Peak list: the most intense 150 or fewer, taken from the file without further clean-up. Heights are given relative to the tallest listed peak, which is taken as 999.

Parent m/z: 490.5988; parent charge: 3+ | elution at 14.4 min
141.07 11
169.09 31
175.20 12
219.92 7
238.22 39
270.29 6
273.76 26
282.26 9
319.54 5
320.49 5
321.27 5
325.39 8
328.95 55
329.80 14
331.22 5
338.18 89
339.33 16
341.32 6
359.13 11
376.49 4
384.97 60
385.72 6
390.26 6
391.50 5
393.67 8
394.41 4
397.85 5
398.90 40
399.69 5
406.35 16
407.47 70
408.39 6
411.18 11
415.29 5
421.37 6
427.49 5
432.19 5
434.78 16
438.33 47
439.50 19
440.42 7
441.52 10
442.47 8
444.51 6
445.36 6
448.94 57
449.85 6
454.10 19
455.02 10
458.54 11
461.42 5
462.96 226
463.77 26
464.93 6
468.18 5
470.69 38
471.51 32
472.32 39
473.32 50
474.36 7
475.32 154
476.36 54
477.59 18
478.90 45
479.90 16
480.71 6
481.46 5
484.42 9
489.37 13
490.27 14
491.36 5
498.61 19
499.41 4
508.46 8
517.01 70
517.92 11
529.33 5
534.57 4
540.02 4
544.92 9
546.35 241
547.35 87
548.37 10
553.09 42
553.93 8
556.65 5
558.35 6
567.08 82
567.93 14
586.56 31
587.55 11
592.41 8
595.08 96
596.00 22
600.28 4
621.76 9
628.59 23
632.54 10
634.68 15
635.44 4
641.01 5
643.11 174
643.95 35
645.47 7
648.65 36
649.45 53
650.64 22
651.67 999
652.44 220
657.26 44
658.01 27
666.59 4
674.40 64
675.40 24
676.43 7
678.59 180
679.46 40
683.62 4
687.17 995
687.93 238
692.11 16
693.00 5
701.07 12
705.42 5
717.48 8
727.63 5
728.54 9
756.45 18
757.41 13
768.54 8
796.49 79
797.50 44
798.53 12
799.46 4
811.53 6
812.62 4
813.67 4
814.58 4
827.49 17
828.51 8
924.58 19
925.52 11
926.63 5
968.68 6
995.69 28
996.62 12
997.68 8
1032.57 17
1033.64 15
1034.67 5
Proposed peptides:
1. PALRPGGFQAHYR 99%
Elemental formula: C67H100N22O16
Calculated mass: 1468.7688 Da
Mass error: +3.9 ppm
Bonds covered: 9 of 12
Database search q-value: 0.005
Protein: Sequestosome-1 (SQSTM1, Q13501)
Residues: 56-68
Specificity: one end was not made by the enzyme
Fragment assignments: [(169.09, "b2"), (238.22, "y3²⁺"), (273.76, "y4²⁺"), (338.18, "y2"), (398.90, "b8²⁺"), (438.33, "b4"), (439.50, "b4 13C"), (462.96, "b9²⁺"), (475.32, "y3"), (476.36, "y3 13C"), (517.01, "y9²⁺"), (546.35, "y4"), (547.35, "y4 13C"), (567.08, "b11²⁺"), (595.08, "y10²⁺"), (643.11, "y11-NH3²⁺"), (649.45, "b7"), (650.64, "b7 13C"), (651.67, "y11²⁺"), (674.40, "y5"), (675.40, "y5 13C"), (678.59, "y12-NH3²⁺"), (687.17, "y12²⁺"), (796.49, "b8"), (797.50, "b8 13C"), (995.69, "b10"), (996.62, "b10 13C")]

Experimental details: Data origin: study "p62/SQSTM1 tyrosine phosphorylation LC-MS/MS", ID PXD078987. In terms of species, the sample is from Homo sapiens. The enzyme used for digestion was trypsin. The measurements used LTQ Orbitrap Elite as the mass spectrometer and CID for fragmentation. The fragment scans are low resolution (about ±0.5 m/z).